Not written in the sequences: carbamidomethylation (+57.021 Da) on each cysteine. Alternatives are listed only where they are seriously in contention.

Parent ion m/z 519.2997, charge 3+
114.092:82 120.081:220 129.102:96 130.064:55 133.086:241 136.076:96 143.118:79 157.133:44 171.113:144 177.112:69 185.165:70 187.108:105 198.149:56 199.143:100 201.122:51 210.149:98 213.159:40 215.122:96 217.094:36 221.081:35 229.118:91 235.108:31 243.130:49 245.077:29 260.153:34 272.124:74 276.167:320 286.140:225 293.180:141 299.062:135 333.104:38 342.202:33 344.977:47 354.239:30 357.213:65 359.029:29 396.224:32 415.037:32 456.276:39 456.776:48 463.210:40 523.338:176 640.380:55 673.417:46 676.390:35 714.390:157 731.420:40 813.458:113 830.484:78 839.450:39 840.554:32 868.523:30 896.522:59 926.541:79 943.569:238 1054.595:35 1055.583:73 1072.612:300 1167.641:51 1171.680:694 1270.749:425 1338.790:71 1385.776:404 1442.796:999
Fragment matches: 143.118: a2 | 171.113: b2 | 185.165: IV-CO internal | 199.143: VV internal | 201.122: VE-CO internal | 213.159: IV internal | 229.118: VE internal | 272.124: GDV internal | 276.167: y2 | 286.140: b3 | 342.202: VEI internal | 714.390: y6-NH3 | 731.420: y6 | 813.458: y7-NH3 | 830.484: y7 | 926.541: y8-NH3 | 943.569: y8 | 1054.595: y9-H2O | 1055.583: y9-NH3 | 1072.612: y9 | 1171.680: y10 | 1270.749: y11 | 1385.776: y12 | 1442.796: y13
What it could be:
  LGDVVEIVGLRETR (high)
Modified residues: none; Error: +2.8 ppm; Matched intensity: 64%; Bond coverage: 9 of 13; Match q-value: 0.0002

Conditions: The study examines the role of acylamino acid-releasing enzymes (AARE), proteases acting on oxidized proteins, in plant ageing in the moss Physcomitrella and in Arabidopsis. Proteomics here covers immunoprecipitations of Citrine-tagged PpAARE isoforms from Physcomitrella protonema to identify the tagged protein and its interaction partners, including other AARE isoforms. Protonema extracts; anti-GFP (GFP-Trap) immunoprecipitation of Citrine-tagged AARE; SDS-PAGE band excision or on-bead trypsin digestion, C18 StageTips; nanoLC-MS/MS on Orbitrap Q Exactive Plus; Mascot and MaxQuant label-free quantification. Sample conditions: organism: Physcomitrella patens. Protease: trypsin.